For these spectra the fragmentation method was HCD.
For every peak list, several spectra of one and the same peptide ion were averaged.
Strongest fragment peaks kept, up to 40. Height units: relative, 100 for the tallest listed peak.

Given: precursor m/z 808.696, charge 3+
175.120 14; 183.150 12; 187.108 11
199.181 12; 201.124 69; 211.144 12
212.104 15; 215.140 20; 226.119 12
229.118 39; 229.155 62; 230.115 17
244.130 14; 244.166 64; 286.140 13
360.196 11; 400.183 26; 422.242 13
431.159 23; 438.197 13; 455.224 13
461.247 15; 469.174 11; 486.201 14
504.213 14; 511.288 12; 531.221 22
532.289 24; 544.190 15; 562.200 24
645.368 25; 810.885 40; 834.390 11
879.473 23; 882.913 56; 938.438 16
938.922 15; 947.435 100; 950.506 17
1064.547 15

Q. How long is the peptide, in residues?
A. Residue count: 20.

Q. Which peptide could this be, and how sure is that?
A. DLGNMPPNIC[Glutathione]NAAYLASQAR - high, 99%

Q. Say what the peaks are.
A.
175.120: y1 +R
461.247: y4 +SQA
532.289: y5 +A
645.368: y6 +L
879.473: y8 +AY
950.506: y9 +A
1064.547: y10 +N
947.435: y15++
229.118: b2 +DL
286.140: b3 +G
400.183: b4 +N
531.221: b5 +M
938.922: y15-NH3++
201.124: a2
212.104: internal-PN
422.242: internal-PPNI

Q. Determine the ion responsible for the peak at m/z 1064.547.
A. The m/z 1064.547 peak is y10, meaning the last 10 residues (NAAYLASQAR), charge 1+.

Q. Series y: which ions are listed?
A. y1, y4, y5, y6, y8, y9, y10 and y15.

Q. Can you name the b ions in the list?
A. b2, b3, b4 and b5.

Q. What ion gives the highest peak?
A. The peak at m/z 947.435 is the ion y15++, which here means the last 15 residues (PPNICNAAYLASQAR), charge 2+.